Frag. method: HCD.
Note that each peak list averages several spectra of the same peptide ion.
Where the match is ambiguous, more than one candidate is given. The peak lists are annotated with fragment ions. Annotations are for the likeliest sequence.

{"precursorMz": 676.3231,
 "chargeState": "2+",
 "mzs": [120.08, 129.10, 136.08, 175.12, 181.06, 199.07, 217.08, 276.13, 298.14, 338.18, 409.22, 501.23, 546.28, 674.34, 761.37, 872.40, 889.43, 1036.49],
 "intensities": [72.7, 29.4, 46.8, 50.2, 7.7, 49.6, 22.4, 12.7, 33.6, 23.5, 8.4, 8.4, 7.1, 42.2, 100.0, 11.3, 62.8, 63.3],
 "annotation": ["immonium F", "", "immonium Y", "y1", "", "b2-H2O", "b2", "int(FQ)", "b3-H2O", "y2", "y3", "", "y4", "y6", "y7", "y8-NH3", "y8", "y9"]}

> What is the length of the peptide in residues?
The peptide is 12 residues long.

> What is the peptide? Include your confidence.
ESVFQSGAHAYR
P(correct): 0.99
Also possible: none